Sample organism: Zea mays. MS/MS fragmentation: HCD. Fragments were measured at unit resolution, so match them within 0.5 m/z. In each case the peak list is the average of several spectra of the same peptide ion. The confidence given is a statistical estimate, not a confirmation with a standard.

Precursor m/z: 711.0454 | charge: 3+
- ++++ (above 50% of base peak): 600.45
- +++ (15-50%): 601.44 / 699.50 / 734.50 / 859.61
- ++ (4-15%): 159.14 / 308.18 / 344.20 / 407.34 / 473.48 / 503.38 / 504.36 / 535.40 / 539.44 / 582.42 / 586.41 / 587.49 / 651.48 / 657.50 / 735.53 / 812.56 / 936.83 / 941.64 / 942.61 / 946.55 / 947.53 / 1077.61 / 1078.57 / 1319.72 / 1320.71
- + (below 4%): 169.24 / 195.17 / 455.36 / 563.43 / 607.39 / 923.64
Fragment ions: 503.38 y5, 600.45 y6 +P, 699.50 y7 +V, 812.56 y8 +L, 941.64 y9 +E, 308.18 b3 +AHV, 407.34 b4 +V, 535.40 b5 +Q, 734.50 b7 +AQ, 946.55 b9 +PD, 1077.61 b10 +M, 539.44 b10^2+, 1319.72 b12 +LE, 582.42 y6-18, 923.64 y9-18, 504.36 y5 iso1, 601.44 y6 iso1, 735.53 b7 iso1, 942.61 y9 iso1, 947.53 b9 iso1, 1078.57 b10 iso1, 1320.71 b12 iso1
First choice: AHVVQAQPDMLELVPPATSK, 99%
PTMs: none
Monoisotopic mass: 2130.1143 Da
Intensity explained: 76%
Bond coverage: 11 of 19
Order not fixed by the main ion series: A1-V3, A6-Q7, P8-D9, P16-K20